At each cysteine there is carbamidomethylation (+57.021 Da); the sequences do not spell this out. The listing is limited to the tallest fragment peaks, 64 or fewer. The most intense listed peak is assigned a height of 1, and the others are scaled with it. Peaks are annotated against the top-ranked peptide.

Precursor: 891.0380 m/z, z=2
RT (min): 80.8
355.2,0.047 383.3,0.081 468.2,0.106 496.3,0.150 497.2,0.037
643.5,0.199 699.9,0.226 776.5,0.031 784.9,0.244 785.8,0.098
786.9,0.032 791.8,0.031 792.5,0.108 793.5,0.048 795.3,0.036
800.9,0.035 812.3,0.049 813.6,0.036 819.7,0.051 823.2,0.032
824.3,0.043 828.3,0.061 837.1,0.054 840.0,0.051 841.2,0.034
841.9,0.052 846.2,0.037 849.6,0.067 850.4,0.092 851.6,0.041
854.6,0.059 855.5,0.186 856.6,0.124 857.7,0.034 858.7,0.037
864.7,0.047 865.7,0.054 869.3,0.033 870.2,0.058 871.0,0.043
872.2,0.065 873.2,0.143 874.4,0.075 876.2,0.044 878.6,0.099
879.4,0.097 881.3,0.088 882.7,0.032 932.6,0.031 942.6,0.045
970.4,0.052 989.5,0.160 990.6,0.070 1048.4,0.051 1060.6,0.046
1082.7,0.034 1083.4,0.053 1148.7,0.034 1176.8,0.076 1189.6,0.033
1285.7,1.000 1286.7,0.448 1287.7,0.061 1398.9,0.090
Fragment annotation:
989.5	y(9)
1060.6	y(10) +A
1285.7	y(12) +PQ
643.5	y(12)++
1398.9	y(13) +I
699.9	y(13)++
784.9	y(15)++ +GI
383.3	b(4)
496.3	b(5) +I
792.5	b(8) +PQA
355.2	a(4)
468.2	a(5)
497.2	b(5) iso1
990.6	y(9) iso1
1286.7	y(12) iso1
Putative IDs: {"VLGIIPQAPVLFSGTIR": 0.90}
PTMs: none; Calculated monoisotopic mass: 1780.0611 Da; Error: +0.2 ppm; Neutral mass: 1780.061 Da

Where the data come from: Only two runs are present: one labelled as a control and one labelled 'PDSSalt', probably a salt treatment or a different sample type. Proteins were cut into peptides with trypsin. Fragmented using CID. The fragment scans are low resolution (about ±0.5 m/z).